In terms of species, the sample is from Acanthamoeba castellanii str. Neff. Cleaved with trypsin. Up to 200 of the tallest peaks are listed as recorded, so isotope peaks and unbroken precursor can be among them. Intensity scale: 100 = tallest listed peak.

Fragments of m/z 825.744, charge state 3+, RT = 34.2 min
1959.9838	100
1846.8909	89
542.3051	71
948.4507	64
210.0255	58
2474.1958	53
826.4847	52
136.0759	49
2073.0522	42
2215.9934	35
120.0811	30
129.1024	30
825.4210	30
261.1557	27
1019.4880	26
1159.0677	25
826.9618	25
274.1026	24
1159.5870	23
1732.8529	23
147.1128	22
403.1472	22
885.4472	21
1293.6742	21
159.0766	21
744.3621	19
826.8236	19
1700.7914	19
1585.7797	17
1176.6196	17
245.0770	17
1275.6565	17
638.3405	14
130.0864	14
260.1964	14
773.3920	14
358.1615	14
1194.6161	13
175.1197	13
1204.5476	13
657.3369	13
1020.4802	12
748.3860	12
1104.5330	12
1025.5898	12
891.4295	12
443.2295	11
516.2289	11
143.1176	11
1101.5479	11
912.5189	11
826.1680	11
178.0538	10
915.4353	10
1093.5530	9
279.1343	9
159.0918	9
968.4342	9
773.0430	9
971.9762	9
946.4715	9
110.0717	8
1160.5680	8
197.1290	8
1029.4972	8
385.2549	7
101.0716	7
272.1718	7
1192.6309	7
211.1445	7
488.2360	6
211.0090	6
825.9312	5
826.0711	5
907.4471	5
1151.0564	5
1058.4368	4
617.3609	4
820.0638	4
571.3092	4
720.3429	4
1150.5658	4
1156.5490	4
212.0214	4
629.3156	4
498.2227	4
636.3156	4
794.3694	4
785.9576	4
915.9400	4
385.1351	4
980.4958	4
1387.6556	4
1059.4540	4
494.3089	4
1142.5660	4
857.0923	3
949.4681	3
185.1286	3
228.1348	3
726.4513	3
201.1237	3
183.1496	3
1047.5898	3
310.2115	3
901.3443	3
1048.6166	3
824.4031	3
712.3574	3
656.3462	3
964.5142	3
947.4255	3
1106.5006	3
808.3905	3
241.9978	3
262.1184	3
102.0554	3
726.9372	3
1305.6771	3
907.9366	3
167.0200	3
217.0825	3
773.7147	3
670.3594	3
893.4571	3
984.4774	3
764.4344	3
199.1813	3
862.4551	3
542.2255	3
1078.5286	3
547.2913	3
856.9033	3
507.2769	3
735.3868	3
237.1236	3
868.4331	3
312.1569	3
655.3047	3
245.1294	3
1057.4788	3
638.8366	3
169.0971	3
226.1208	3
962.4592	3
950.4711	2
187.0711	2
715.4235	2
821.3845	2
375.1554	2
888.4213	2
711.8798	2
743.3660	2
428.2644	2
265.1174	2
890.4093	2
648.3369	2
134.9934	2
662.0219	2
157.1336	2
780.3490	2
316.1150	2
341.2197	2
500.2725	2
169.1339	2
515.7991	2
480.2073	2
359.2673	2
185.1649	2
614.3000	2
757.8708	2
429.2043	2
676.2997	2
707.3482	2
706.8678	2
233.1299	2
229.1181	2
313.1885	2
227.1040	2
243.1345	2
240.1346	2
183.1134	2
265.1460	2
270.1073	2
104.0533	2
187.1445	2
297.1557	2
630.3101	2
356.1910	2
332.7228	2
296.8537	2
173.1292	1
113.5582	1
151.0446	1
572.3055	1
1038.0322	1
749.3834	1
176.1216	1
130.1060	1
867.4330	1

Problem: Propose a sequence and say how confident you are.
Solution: SADELLNFAKDEEKHMEEVIK
Confidence: firm
Runners-up: none in contention

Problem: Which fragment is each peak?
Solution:
mz,ion
1959.98,y16
1846.89,y15
2073.05,y17
2215.99,b19
120.08,immonium F
129.10,y1-18
1159.07,y19(2+)
274.10,b3
1732.85,y14
147.11,y1
403.15,b4
885.45,y7
159.08,b2
1585.78,y13
245.08,internal DE
130.09,y1-17
260.20,y2
358.16,internal DEL
748.39,y6
443.23,y7(2+)
516.23,b5
1101.55,y18(2+)
915.44,y15-17(2+)
971.98,y16-17(2+)
110.07,immonium H
488.24,a5
617.36,y5
820.06,p-17(3+)
1150.57,y19-17(2+)
1156.55,b20-17(2+)
629.32,b6
498.22,b5-18
636.32,y10(2+)
915.94,y15-17(2+)+i
385.14,b4-18
980.50,y16(2+)
1142.57,y9
228.13,internal LN
201.12,internal EV-28
262.12,internal NF
102.06,immonium E
217.08,internal DE-28
507.28,y8(2+)
868.43,y7-17
187.07,internal AD
743.37,b7
890.41,b8
316.12,internal ADE
341.22,internal LLN
359.27,y3
757.87,y12(2+)
229.12,internal EV
243.13,internal EL
104.05,immonium M
749.38,y6+i
130.11,y1-18+i
867.43,y7-18